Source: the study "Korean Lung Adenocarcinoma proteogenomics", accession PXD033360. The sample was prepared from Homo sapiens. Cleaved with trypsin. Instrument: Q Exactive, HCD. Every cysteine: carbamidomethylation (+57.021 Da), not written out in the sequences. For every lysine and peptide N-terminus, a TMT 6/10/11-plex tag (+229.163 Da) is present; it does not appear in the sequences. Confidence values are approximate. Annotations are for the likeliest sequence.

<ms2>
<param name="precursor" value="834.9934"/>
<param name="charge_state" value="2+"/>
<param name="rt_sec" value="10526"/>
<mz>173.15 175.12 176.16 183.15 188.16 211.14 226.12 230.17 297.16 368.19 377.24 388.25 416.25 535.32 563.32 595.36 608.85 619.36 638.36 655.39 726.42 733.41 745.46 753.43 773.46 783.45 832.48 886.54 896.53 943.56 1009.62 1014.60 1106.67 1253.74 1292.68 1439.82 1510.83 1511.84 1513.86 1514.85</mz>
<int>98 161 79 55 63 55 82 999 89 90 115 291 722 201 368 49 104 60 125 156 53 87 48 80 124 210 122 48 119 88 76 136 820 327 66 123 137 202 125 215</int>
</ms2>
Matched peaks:
175.12 → y1
655.39 → y7
726.42 → y8
783.45 → y9
896.53 → y10
1009.62 → y11
1106.67 → y12
1253.74 → y13
416.25 → b1
563.32 → b2
773.46 → b4
886.54 → b5
943.56 → b6
1014.60 → b7
638.36 → y7-NH3
388.25 → a1
535.32 → a2
745.46 → a4
183.15 → int. PL-CO
211.14 → int. PL
226.12 → int. GAP
297.16 → int. GAPA
368.19 → int. PAGAA
230.17 → tag ion
Proposed peptides:
1. WFPLLGAPAGAALR (confidence 0.99)
Modified residues: only the fixed ones | Elemental formula: C78[13C]4H126N19[15N]O17 | Theoretical neutral mass: 1667.9714 Da | Mass error: +0.5 ppm | Explained intensity: 76% | Backbone bonds with an ion: 8 of 13 | Taxon: Homo sapiens | Observed mass: 1667.972 Da